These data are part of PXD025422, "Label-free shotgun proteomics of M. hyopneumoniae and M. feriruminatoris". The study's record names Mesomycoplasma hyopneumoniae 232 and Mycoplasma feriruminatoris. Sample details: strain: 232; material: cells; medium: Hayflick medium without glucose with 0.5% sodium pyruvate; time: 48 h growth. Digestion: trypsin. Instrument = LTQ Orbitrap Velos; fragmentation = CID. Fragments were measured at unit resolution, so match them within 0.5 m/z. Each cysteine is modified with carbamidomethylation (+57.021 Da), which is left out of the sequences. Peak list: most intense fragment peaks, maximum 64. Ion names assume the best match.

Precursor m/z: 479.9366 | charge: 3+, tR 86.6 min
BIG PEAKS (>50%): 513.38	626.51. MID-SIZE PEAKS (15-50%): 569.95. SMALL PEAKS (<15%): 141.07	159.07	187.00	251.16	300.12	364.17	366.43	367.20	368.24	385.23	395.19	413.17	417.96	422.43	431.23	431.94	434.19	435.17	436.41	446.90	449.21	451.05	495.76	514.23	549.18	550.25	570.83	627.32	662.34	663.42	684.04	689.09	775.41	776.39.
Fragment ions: 187.00 [b2] | 300.12 [b3] | 395.19 [b4-H2O] | 413.17 [b4] | 434.19 [y4] | 513.38 [y9(2+)] | 549.18 [y5] | 550.25 [y5 M+1] | 569.95 [y10(2+)] | 626.51 [y11(2+)] | 662.34 [y6] | 684.04 [y12(2+)] | 775.41 [y7]
Peptide: ADLILHIIDASEK (near certain, 99%)
Modified residues: none
Chemical formula: C64H108N16O21
Matched intensity: 82%
Backbone bonds with an ion: 8 of 12
Taxon: Mesomycoplasma hyopneumoniae
Neutral mass: 1436.788 Da
Stretches of unproven order: L5-H6, A10-K13